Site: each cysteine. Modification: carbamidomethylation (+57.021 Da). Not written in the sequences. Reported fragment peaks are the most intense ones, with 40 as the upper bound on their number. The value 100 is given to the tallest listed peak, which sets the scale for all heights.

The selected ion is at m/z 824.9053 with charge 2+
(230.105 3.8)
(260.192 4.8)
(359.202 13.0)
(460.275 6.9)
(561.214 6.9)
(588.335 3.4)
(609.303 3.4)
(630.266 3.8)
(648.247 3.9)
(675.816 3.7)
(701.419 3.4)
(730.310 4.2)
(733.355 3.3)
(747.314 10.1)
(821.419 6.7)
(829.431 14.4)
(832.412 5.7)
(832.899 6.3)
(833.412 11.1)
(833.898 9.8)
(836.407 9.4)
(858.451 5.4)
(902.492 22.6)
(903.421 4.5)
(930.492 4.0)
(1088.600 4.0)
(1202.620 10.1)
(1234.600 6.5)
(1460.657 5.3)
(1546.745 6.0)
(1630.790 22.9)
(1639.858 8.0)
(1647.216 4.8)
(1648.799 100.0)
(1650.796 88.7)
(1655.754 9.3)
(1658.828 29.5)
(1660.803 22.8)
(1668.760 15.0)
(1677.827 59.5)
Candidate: TQDTDSVSNLQAELK (strong)
Mods: none
Chemical formula: C67H113N19O29
Mass error: +0.5 ppm
Neutral mass: 1647.796 Da
Fragment matches: 1648.799 is p; 902.492 is y8; 747.314 is b7; 460.275 is y4; 561.214 is b5; 260.192 is y2; 1088.600 is y10; 648.247 is b6; 588.335 is y5; 701.419 is y6

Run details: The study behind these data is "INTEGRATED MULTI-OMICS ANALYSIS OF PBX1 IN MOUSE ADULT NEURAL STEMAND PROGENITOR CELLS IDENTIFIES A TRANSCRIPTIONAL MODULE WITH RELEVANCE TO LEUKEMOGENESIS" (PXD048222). The sample is from Mus musculus. Proteins lysed in SDS/urea, reduced with TCEP, alkylated with iodoacetamide, digested on S-Trap micro columns with trypsin/Lys-C, desalted on C18 SPE; LC-MS/MS on timsTOF Pro 2; replicate 1 in one batch, replicates 2-3 in a second batch. Digestion was done with trypsin. Instrument | timsTOF Pro 2. The peak lists were processed by MaxQuant, which moves fragments of known charge to their 1+ m/z.